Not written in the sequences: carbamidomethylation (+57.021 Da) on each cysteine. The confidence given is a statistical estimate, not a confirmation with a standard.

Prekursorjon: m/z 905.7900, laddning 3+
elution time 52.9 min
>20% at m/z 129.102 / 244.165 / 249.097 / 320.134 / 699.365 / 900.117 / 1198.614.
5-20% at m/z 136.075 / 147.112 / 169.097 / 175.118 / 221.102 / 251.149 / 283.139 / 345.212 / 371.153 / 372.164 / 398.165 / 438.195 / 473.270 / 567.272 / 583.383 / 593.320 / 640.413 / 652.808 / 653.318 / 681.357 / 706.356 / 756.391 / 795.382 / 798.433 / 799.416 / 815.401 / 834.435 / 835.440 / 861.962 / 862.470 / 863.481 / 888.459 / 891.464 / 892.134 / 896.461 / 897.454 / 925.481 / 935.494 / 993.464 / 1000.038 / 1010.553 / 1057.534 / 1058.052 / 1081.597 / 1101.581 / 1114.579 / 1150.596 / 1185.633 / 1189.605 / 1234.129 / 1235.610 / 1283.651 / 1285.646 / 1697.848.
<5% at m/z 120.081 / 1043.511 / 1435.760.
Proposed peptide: [-17.0265]-QHAPANDYLVTSHIHLHVPEGATPK, probability 99%
Explained intensity: 64%
Backbone bonds with an ion: 14 of 24
Order taken from the database: Q1-H2, P4-A5, N6-D7, Y8-L9, V10-I14, H15-L16, G21-A22
Ions assigned: 147.112 = y1, 244.165 = y2, 345.212 = y3, 473.270 = y5, 699.365 = y7, 798.433 = y8, 935.494 = y9, 1185.633 = y11, 593.320 = y11^2+, 861.962 = y16^2+, 1000.038 = y18^2+, 1114.579 = y20^2+, 1198.614 = y22^2+, 799.416 = y22^3+, 1234.129 = y23^2+, 249.097 = b2, 320.134 = b3, 1057.534 = b19^2+, 129.102 = y1-H2O, 681.357 = y7-H2O, 1189.605 = y22-H2O^2+, 221.102 = a2, 900.117 = prec-NH3^3+, 169.097 = internal AP, 251.149 = internal HI, 283.139 = internal PAN, 398.165 = internal PAND, 136.075 = Y immonium

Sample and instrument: Sample species: Homo sapiens. The sample: run type: fraction series; strain: HEK293; material: cells; dose: 1 mg peptide; fraction: 04. The technique used to fragment the peptides was HCD.